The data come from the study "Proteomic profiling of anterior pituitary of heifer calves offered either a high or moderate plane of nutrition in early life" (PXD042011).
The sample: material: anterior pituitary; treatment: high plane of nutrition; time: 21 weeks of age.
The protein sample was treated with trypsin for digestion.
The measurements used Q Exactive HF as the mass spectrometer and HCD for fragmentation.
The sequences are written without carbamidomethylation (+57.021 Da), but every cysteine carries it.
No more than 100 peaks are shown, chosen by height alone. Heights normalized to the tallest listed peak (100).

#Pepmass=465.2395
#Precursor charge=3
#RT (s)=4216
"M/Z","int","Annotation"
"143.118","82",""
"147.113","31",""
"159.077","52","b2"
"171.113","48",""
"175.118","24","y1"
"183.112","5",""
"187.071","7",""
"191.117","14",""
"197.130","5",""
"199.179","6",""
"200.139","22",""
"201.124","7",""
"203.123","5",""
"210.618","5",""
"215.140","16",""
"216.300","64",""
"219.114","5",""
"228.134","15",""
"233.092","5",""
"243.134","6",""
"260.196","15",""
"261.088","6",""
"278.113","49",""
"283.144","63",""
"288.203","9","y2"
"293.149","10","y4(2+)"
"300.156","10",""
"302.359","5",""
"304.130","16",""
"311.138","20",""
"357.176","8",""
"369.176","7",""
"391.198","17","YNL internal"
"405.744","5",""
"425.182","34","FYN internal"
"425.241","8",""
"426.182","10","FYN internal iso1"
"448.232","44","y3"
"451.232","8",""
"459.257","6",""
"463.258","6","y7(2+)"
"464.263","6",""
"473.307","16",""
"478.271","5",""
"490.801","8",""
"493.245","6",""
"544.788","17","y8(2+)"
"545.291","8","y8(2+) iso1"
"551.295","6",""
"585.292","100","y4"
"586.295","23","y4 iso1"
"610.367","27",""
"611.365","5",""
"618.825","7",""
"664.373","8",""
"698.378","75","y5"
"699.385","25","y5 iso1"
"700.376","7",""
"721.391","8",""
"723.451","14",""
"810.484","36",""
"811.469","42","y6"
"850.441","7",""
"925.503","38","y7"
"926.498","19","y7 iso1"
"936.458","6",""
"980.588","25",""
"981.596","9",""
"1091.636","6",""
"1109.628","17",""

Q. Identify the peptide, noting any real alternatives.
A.
  SAFYNLLHCLR | 0.99

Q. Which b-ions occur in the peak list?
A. b2.